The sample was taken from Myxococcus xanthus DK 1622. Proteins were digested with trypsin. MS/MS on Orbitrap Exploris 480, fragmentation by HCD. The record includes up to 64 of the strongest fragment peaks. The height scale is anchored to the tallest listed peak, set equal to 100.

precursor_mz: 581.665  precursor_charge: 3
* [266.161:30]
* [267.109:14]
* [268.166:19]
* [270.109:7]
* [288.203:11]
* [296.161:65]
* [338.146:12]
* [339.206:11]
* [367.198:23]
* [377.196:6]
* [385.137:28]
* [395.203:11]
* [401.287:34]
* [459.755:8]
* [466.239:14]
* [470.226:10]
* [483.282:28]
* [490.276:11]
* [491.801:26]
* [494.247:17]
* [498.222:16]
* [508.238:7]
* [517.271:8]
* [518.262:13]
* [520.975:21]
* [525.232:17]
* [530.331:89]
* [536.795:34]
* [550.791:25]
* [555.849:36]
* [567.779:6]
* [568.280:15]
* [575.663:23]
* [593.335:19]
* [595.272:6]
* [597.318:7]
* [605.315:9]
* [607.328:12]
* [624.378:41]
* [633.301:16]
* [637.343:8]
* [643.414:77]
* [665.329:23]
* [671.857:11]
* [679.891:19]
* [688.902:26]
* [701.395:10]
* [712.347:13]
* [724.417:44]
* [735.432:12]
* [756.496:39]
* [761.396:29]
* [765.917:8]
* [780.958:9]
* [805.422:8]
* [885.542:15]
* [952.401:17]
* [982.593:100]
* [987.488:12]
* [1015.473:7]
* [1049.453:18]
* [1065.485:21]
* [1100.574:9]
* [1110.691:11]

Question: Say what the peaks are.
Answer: 982.593 -> y8, 530.331 -> y4, 643.414 -> y5, 296.161 -> b3, 724.417 -> y12++, 624.378 -> y10++, 756.496 -> y6, 555.849 -> y9++, 401.287 -> y3, 266.161 -> internal HK, 761.396 -> b7, 483.282 -> y12+++, 491.801 -> y8++, 688.902 -> y11++, 550.791 -> b10++, 367.198 -> b4, 575.663 -> prec-H2O+++, 520.975 -> y13+++, 268.166 -> a3, 679.891 -> y11-H2O++, 494.247 -> b9++, 633.301 -> b6, 885.542 -> y7, 267.109 -> internal EH, 466.239 -> internal AEHK, 987.488 -> b9, 607.328 -> b11++, 338.146 -> internal AEH, 1110.691 -> y9, 395.203 -> internal EHK, 288.203 -> y2, 671.857 -> b12++, 339.206 -> a4, 780.958 -> y13++, 1100.574 -> b10, 377.196 -> internal EHK-H2O

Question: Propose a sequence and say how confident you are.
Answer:
  [Gln->pyro-Glu]-QALAEHKPELLELLR (99%)